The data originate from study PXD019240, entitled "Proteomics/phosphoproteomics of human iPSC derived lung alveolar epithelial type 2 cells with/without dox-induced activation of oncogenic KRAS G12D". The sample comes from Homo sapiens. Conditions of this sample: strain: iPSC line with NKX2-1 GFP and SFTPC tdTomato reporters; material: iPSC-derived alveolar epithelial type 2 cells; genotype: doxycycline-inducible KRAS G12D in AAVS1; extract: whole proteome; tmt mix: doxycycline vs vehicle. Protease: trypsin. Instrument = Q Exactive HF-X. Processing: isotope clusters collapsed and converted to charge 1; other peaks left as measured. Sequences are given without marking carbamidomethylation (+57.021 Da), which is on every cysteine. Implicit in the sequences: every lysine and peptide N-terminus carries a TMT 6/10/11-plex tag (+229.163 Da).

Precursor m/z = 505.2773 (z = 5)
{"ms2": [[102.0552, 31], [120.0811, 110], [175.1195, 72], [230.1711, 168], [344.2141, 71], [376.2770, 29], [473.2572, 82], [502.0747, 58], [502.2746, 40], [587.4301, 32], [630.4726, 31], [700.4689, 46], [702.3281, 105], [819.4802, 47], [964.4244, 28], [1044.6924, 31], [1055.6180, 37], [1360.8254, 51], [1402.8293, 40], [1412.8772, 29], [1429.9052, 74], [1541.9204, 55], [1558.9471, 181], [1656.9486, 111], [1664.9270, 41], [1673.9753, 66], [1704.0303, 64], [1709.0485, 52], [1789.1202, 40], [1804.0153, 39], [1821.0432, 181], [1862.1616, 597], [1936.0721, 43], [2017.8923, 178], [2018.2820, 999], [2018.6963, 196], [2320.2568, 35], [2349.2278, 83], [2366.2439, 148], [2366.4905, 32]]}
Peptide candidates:
* NENDFDEKSERPAKR	99%
Error: +0.3 ppm; Intensity explained: 35%; Bonds covered: 9 of 14; From protein: Mesoderm induction early response protein 1 (MIER1, Q8N108); Residues: 464-478
Labelled peaks: E immonium (102.0552), F immonium (120.0811), y1 (175.1195), whole tag (230.1711), b1 (344.2141), b2 (473.2572), y4 (700.4689), b4 (702.3281), b6 (964.4244), y7-17 (1055.6180), y8-17 (1412.8772), y8 (1429.9052), y9-17 (1541.9204), y9 (1558.9471), y10-17 (1656.9486), y10 (1673.9753), y11-17 (1804.0153), y11 (1821.0432), y12 (1936.0721)